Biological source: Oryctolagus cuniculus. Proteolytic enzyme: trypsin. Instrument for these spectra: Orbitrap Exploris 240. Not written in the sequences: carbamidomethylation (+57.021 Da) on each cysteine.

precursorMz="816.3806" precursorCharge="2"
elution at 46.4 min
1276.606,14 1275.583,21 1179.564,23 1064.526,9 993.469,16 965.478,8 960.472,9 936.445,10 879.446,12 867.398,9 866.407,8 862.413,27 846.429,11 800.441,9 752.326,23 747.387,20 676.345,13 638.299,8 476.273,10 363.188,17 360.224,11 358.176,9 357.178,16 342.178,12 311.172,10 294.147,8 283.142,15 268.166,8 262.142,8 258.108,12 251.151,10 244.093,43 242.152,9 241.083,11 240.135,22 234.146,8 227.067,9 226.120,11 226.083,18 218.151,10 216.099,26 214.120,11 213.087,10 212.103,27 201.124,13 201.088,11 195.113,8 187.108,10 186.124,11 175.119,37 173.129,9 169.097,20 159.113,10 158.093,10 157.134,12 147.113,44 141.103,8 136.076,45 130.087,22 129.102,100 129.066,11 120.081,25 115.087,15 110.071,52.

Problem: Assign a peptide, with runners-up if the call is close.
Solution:
1. QDLPNAMN(+0.98)AAEITDK (prob. 99%)

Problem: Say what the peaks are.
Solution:
y1-H2O 129.102
y1 147.113
b2 244.093
y8 862.413
a2 216.099
y1-NH3 130.087
y12 1275.583
y7 747.387
b2-H2O 226.083
y3 363.188
y9 993.469
b3 357.178
internal PNA 283.142
y6 676.345
internal N(+0.98)AA 258.108
y4 476.273
b2-NH3 227.067
y12^2 638.299
y2 262.142

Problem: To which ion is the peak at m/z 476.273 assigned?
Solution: The signal at m/z 476.273 corresponds to y4, namely the last 4 residues (ITDK), charge 1+.

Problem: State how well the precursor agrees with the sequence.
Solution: The calculated m/z comes out at 816.3827, for an error of -2.6 ppm.

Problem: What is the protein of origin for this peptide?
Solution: ARF GTPase 3 (ARF3, A0A5F9CNB2), residues 166 to 180; number of other genes with the same peptide: 3.

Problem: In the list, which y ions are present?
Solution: y1, y2, y3, y4, y6, y7, y8, y9 and y12.